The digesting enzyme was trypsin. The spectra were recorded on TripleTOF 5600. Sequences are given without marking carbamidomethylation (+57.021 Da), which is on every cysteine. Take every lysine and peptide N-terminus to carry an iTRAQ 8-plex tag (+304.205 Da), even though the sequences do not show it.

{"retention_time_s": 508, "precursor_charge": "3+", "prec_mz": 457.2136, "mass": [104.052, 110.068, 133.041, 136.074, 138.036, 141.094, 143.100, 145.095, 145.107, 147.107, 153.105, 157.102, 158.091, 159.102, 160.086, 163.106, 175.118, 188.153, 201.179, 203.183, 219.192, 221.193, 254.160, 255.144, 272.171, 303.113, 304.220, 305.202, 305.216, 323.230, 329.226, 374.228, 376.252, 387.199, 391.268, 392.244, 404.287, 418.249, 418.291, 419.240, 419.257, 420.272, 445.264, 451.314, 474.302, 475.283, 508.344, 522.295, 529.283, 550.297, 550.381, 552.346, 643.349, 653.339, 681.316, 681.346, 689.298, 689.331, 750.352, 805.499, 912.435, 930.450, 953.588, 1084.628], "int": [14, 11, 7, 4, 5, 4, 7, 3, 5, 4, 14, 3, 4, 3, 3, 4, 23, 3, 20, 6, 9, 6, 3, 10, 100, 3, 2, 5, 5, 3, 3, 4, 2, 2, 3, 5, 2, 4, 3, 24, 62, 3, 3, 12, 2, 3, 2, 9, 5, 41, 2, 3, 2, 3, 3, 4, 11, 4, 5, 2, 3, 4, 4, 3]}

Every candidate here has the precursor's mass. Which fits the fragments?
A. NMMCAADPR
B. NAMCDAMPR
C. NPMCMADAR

A: NMMCAADPR. Matched b and y ions per candidate: 8 for A, 3 for B and 2 for C.

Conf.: near certain
Labelled peaks:
y1	175.118
y2	272.171
y3	387.199
y5	529.283
y6	689.298
b1	419.257
b2	550.297
b3	681.346
y1-17	158.091
y2-18	254.160
y2-17	255.144
a1	391.268
a2	522.295
a3	653.339
CAA internal	303.113
imm M	104.052